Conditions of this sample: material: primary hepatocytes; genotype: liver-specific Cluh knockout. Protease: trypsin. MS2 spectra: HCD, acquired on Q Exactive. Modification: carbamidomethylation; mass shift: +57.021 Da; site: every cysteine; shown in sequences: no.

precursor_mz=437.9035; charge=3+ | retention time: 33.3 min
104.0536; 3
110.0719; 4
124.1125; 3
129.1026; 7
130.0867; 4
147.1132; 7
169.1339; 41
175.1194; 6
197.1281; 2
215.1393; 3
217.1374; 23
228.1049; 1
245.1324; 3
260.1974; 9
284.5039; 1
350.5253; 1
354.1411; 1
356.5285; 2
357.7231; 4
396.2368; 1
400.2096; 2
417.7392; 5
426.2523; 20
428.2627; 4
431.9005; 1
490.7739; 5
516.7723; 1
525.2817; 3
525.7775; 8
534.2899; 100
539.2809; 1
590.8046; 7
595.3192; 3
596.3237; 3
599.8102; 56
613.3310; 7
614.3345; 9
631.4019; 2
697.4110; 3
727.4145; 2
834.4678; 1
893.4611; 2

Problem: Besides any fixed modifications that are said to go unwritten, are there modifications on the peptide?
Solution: No, none to report.

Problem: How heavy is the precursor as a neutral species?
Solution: 1310.689 Da, found by subtracting 1.00728 from the m/z and multiplying the difference by 3.

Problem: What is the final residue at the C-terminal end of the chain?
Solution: Residue: arginine (R).

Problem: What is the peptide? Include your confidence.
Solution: LMSEHGVRVQR
Confidence: 0.99
Close rivals: none close

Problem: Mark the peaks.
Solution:
104.0536 → imm(M)
110.0719 → imm(H)
175.1194 → y1+
217.1374 → a2+
245.1324 → b2+
354.1411 → internal SEH
356.5285 → y9+++
357.7231 → y6++
400.2096 → y10+++
417.7392 → y7-NH3++
426.2523 → y7++
431.9005 → precursor-H2O+++
490.7739 → y8++
525.2817 → y9-H2O++
525.7775 → y9-NH3++
534.2899 → y9++
590.8046 → y10-H2O++
599.8102 → y10++
697.4110 → y6-NH3+
834.4678 → y7-NH3+